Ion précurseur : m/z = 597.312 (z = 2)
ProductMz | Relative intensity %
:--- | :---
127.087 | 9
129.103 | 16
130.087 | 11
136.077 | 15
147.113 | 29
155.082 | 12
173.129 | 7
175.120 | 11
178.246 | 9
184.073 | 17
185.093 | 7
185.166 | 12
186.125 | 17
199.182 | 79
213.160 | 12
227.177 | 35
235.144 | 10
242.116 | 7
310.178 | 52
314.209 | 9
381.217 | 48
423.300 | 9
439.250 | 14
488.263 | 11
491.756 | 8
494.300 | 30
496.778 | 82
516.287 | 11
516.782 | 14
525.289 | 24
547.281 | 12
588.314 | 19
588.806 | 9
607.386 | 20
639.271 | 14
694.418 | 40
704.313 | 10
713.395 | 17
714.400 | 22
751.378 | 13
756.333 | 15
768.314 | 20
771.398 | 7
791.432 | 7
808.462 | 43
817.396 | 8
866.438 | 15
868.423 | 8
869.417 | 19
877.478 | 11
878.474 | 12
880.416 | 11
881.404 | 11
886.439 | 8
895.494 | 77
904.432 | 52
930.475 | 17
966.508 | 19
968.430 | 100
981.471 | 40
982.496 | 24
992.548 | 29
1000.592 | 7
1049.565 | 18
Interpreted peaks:
147.113 → y1 +K
310.178 → y2 +Y
381.217 → y3 +A
494.300 → y4 +L
607.386 → y5 +L
694.418 → y6 +S
808.462 → y7 +N
895.494 → y8 +S
992.548 → y9 +P
496.778 → y9^2
1049.565 → y10 +G
525.289 → y10^2
129.103 → y1-H2O
130.087 → y1-NH3
791.432 → y7-NH3
877.478 → y8-H2O
878.474 → y8-NH3
439.250 → y8-H2O^2
488.263 → y9-NH3^2
516.287 → y10-H2O^2
184.073 → b3-H2O
866.438 → b10-H2O
588.314 → prec-H2O^2
588.806 → prec-NH3^2
127.087 → int GP-CO
155.082 → int GP
185.093 → int PS
199.182 → int LL-CO
227.177 → int LL
242.116 → int SGP
314.209 → int SLL
136.077 → imm(Y)
Leading candidate: GSGPSNSLLAYK 99%
PTMs: none
Formula: C52H84N14O18
Monoisotopic mass: 1192.6088 Da
Intensity explained: 59%
Bond coverage: 10 of 11
Taxon: Caenorhabditis elegans
Observed mass: 1192.609 Da
Order not shown by the fragments: G1-S2

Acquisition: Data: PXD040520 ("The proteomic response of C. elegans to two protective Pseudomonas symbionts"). Species of origin: Caenorhabditis elegans. About 1,500 worms per replicate were lysed with SDS/guanidinium buffer, sonicated with glass beads, reduced, alkylated and digested by SP3. Label-free DDA HCD nanoLC-MS/MS used a 2 h gradient on a 50 cm C18 column with an Orbitrap Fusion Lumos. Recorded for this sample: material: whole body; genotype: wild type; treatment: Pseudomonas lurida MYb11; time: 12 h post L4 (young adult); medium: peptone-free medium plates. The proteins had been digested by trypsin. Fragmentation by HCD; spectra measured on Orbitrap Fusion Lumos.